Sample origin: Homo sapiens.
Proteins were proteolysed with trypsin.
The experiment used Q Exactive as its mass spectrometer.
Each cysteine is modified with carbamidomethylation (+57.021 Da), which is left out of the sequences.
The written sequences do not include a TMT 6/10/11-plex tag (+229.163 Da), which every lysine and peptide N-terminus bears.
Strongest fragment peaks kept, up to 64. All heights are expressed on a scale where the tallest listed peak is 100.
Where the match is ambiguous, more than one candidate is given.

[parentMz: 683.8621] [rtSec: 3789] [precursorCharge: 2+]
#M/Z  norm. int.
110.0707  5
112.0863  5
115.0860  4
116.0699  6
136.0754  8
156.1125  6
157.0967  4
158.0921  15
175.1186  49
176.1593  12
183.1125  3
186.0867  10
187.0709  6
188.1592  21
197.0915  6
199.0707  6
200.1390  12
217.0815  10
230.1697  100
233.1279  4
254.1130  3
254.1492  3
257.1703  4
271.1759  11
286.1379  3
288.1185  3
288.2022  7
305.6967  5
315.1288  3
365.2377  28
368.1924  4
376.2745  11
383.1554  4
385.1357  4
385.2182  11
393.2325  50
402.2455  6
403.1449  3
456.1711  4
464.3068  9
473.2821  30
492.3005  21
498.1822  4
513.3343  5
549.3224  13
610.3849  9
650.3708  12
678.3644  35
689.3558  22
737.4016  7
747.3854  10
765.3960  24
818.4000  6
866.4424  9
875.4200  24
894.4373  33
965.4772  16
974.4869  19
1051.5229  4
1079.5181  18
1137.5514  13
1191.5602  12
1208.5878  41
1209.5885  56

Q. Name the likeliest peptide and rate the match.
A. YVGESEANIR
Confidence in the match: 99%
Could also be: none

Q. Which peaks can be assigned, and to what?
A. immonium R-NH3 (112.0863), immonium Y (136.0754), int VG (157.0967), y1-NH3 (158.0921), y1 (175.1186), int AN (186.0867), int GE (187.0709), int ES-H2O (199.0707), int ES (217.0815), intact tag (230.1697), y2-NH3 (271.1759), int VGE (286.1379), int SEA (288.1185), y2 (288.2022), int EAN (315.1288), a1 (365.2377), y3-NH3 (385.2182), b1 (393.2325), y3 (402.2455), int GESE (403.1449), a2 (464.3068), y4 (473.2821), b2 (492.3005), b3 (549.3224), a4 (650.3708), b4 (678.3644), y6 (689.3558), a5 (737.4016), b5-H2O (747.3854), b5 (765.3960), y7 (818.4000), a6 (866.4424), y8 (875.4200), b6 (894.4373), b7 (965.4772), y9 (974.4869), a8 (1051.5229), b8 (1079.5181)